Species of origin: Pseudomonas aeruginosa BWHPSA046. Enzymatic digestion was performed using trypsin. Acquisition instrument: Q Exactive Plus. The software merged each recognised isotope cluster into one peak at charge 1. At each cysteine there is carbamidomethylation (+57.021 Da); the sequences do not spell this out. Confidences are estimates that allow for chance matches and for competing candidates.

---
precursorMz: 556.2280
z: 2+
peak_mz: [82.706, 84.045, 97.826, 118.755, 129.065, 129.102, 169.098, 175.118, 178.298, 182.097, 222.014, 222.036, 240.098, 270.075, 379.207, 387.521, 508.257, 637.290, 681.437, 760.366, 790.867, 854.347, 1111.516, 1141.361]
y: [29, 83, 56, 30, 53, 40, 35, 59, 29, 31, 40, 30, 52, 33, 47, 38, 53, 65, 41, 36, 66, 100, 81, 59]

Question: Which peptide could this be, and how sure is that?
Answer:
  EQGCEEGFR, 0.99

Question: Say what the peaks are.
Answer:
175.118: y1
379.207: y3
508.257: y4
637.290: y5
854.347: y7
240.098: b2-H2O
84.045: E-H2O immonium

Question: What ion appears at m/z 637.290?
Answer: The m/z 637.290 peak is y5, meaning the last 5 residues (EEGFR), charge 1+.

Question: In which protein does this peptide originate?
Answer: HIT domain-containing protein (CAZ10_19325, A0A071LBD1), residues 73 to 81.

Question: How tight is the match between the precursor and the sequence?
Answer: The calculated m/z is 556.2273, so the error is +1.3 ppm.